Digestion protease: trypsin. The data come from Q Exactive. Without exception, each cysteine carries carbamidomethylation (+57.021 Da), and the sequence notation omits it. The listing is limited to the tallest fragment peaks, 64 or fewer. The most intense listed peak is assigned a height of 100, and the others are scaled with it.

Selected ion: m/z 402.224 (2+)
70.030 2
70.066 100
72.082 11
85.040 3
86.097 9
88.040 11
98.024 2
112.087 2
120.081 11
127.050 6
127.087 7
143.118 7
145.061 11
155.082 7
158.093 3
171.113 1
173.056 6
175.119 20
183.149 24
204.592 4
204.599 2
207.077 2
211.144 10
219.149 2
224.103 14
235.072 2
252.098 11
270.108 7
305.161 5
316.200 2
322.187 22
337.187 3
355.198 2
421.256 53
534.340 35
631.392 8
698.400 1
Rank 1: DGPLVFR (99%)
Theoretical neutral mass: 802.4337 Da | Explained intensity: 87% | Cleavages seen: 5 of 6 | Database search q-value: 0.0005 | Cleavage: one end was not made by the enzyme | Order not shown by the fragments: D1-G2
Fragment annotation: immonium P 70.066 | immonium V 72.082 | immonium L/I 86.097 | a1 88.040 | immonium R-NH3 112.087 | immonium F 120.081 | int(GP-CO) 127.087 | a2 145.061 | int(GP) 155.082 | y1-NH3 158.093 | b2 173.056 | y1 175.119 | int(PL-CO) 183.149 | int(PL) 211.144 | b3-H2O 252.098 | b3 270.108 | y2-NH3 305.161 | y5²⁺ 316.200 | y2 322.187 | y3 421.256 | y4 534.340 | y5 631.392